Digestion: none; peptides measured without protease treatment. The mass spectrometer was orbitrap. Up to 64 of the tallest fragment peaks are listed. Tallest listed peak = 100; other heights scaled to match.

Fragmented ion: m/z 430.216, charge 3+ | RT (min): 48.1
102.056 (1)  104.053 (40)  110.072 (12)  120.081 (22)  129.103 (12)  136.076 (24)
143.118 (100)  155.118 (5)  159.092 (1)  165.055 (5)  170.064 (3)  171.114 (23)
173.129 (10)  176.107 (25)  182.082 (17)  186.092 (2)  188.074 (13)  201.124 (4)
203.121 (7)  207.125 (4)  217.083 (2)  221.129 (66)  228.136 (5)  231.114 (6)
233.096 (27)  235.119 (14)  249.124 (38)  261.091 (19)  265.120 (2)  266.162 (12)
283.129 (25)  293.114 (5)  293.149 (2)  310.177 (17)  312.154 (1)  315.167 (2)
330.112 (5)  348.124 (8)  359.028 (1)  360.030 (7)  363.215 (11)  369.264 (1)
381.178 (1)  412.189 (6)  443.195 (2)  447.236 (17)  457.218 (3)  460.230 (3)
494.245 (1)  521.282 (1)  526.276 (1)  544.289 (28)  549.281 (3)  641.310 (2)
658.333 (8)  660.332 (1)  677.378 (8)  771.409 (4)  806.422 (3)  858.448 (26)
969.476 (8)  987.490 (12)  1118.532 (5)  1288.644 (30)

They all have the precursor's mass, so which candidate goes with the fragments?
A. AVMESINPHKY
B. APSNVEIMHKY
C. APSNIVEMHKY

Answer: A

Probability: 99%
Assigned peaks:
102.056  imm. E
104.053  imm. M
110.072  imm. H
136.076  imm. Y
143.118  a2
171.114  b2
173.129  int SI-CO
182.082  y1
201.124  int SI
207.125  int PH-CO
217.083  int ES
228.136  int IN
233.096  int ME-CO
235.119  int PH
261.091  int ME
266.162  int HK
293.149  y2-NH3
310.177  y2
315.167  int SIN
330.112  int MES-H2O
348.124  int MES
363.215  int PHK
447.236  y3
494.245  y8 2+
526.276  y4-H2O
544.289  y4
641.310  y5-NH3
658.333  y5
771.409  y6
858.448  y7
969.476  y8-H2O
987.490  y8
1118.532  y9
1288.644  precursor